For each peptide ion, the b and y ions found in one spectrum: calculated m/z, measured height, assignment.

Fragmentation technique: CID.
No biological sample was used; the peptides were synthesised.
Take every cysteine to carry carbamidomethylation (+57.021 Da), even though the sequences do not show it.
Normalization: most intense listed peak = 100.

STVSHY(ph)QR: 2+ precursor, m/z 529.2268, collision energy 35
* 175.119|5% y1
* 189.087|8% b2
* 256.627|1% b5^2
* 288.155|3% b3
* 303.178|16% y2
* 342.137|22% y4^2
* 375.187|6% b4
* 385.653|100% y5^2
* 435.187|94% y6^2
* 442.171|7% b7^2
* 485.711|25% y7^2
* 512.246|65% b5
* 546.207|50% y3
* 683.266|60% y4
* 755.276|10% b6
* 770.298|98% y5
* 869.367|23% y6
* 883.335|10% b7

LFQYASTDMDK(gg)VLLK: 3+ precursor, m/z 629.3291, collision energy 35
* 187.144|1% y3^2
* 260.197|4% y2
* 261.160|20% b2
* 357.747|3% y5^2
* 373.281|5% y3
* 389.218|11% b3
* 415.261|3% y6^2
* 472.349|4% y4
* 480.781|7% y7^2
* 538.294|5% y8^2
* 552.282|6% b4
* 588.818|8% y9^2
* 632.334|2% y10^2
* 667.853|16% y11^2
* 707.819|2% b11^2
* 710.351|2% b6
* 714.487|5% y5
* 749.385|66% y12^2
* 757.353|5% b12^2
* 811.398|2% b7
* 813.895|100% b13^2
* 829.514|10% y6
* 870.437|1% b14^2
* 886.948|17% y14^2
* 926.425|3% b8
* 960.555|2% y7
* 1057.466|1% b9
* 1075.582|2% y8
* 1334.698|1% y11

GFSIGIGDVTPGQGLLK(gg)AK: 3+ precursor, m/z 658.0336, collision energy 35
* 205.097|2% b2
* 292.129|6% b3
* 405.213|4% b4
* 460.288|3% y3
* 462.235|2% b5
* 464.782|1% y8^2
* 513.309|32% y9^2
* 563.833|9% y10^2
* 573.372|4% y4
* 575.319|11% b6
* 613.367|3% y11^2
* 632.340|2% b7
* 670.880|6% y12^2
* 686.456|1% y5
* 699.391|88% y13^2
* 743.477|4% y6
* 747.367|2% b8
* 755.933|20% y14^2
* 784.444|100% y15^2
* 840.986|25% y16^2
* 846.436|2% b9
* 877.975|1% b17^2
* 884.502|26% y17^2
* 947.483|3% b10
* 1025.610|5% y9

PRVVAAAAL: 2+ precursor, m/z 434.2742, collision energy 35
* 132.102|6% y1
* 203.139|14% y2
* 274.176|4% y3
* 333.208|28% b7^2
* 345.213|2% y4
* 368.727|100% b8^2
* 416.250|4% y5
* 452.298|4% b4
* 523.335|5% b5
* 594.372|13% b6
* 665.409|40% b7
* 736.446|39% b8

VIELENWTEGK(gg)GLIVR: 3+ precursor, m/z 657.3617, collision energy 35
* 213.160|4% b2
* 342.202|2% b3
* 387.271|2% y3
* 428.772|4% y7^2
* 455.286|1% b4
* 493.293|2% y8^2
* 500.355|1% y4
* 543.817|3% y9^2
* 557.377|5% y5
* 584.329|1% b5
* 636.857|2% y10^2
* 693.878|3% y11^2
* 698.372|1% b6
* 758.399|5% y12^2
* 814.941|11% y13^2
* 856.536|1% y7
* 879.463|100% y14^2
* 884.451|1% b7
* 936.005|1% y15^2
* 985.579|1% y8

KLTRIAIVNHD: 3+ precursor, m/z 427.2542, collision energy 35
* 134.045|1% y1
* 242.186|3% b2
* 242.611|1% y4^2
* 271.104|5% y2
* 299.153|2% y5^2
* 342.232|4% b6^2
* 385.147|7% y3
* 391.214|2% y7^2
* 398.774|5% b7^2
* 448.308|2% b8^2
* 484.215|9% y4
* 505.329|16% b9^2
* 519.788|42% y9^2
* 573.859|7% b10^2
* 576.330|100% y10^2
* 597.299|7% y5
* 668.336|3% y6

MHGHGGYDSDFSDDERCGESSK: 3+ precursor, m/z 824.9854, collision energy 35
* 269.107|14% b2
* 321.177|5% y3
* 326.128|4% b3
* 412.190|4% y7^2
* 428.164|2% b8^2
* 463.187|4% b4
* 471.680|1% b9^2
* 476.711|17% y8^2
* 507.241|2% y5
* 520.208|3% b5
* 529.193|2% b10^2
* 534.225|12% y9^2
* 577.230|1% b6
* 591.738|2% y10^2
* 602.727|1% b11^2
* 635.254|3% y11^2
* 646.243|1% b12^2
* 667.272|4% y6
* 703.757|5% b13^2
* 708.788|36% y12^2
* 740.293|5% b7
* 761.270|23% b14^2
* 766.302|2% y13^2
* 809.818|22% y14^2
* 855.320|7% b8
* 867.331|4% y15^2
* 903.842|2% b16^2
* 942.352|1% b9
* 948.863|6% y16^2
* 952.415|6% y8
* 977.374|17% y17^2
* 1005.885|47% y18^2
* 1012.368|3% b18^2
* 1057.379|12% b10
* 1067.442|6% y9
* 1074.414|27% y19^2
* 1076.890|8% b19^2
* 1102.925|100% y20^2
* 1120.406|3% b20^2
* 1163.922|2% b21^2
* 1171.454|6% y21^2
* 1182.469|1% y10
* 1204.448|1% b11
* 1269.501|2% y11
* 1406.507|3% b13
* 1416.570|2% y12
* 1521.534|3% b14
* 1618.629|2% y14

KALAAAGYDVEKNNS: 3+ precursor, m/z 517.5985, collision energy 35
* 313.223|3% b3
* 345.674|19% y6^2
* 373.713|14% b8^2
* 384.261|8% b4
* 403.188|11% y7^2
* 431.227|27% b9^2
* 455.298|16% b5
* 462.231|16% y4
* 480.761|41% b10^2
* 526.335|11% b6
* 545.282|14% b11^2
* 548.749|5% y10^2
* 583.356|24% b7
* 584.267|8% y11^2
* 591.273|57% y5
* 609.330|11% b12^2
* 666.351|30% b13^2
* 690.342|11% y6
* 723.373|100% b14^2
* 746.420|19% b8
* 805.369|8% y7
* 861.446|38% b9
* 960.515|3% b10

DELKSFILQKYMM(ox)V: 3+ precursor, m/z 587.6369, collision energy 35
* 243.632|2% b4^2
* 245.077|6% b2
* 265.122|8% y2
* 344.164|2% y5^2
* 358.161|9% b3
* 360.682|4% b6^2
* 396.162|4% y3
* 408.193|29% y6^2
* 417.224|7% b7^2
* 464.735|22% y7^2
* 473.766|21% b8^2
* 486.256|5% b4
* 521.277|5% y8^2
* 537.795|39% b9^2
* 559.225|72% y4
* 573.288|12% b5
* 601.843|2% b10^2
* 638.327|3% y10^2
* 683.374|9% b11^2
* 687.320|14% y5
* 702.375|10% y11^2
* 720.356|6% b6
* 748.895|20% b12^2
* 758.917|24% y12^2
* 815.379|29% y6
* 822.412|100% b13^2
* 823.438|18% y13^2
* 833.440|30% b7
* 928.463|8% y7
* 946.524|10% b8
* 1074.583|5% b9

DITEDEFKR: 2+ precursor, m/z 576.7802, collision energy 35
* 175.119|3% y1
* 229.118|7% b2
* 303.214|2% y2
* 330.166|4% b3
* 347.680|4% y5^2
* 412.201|3% y6^2
* 450.282|9% y3
* 459.209|1% b4
* 462.725|100% y7^2
* 489.724|1% b8^2
* 519.267|35% y8^2
* 694.352|26% y5
* 703.278|2% b6
* 823.394|25% y6
* 850.346|2% b7
* 924.442|46% y7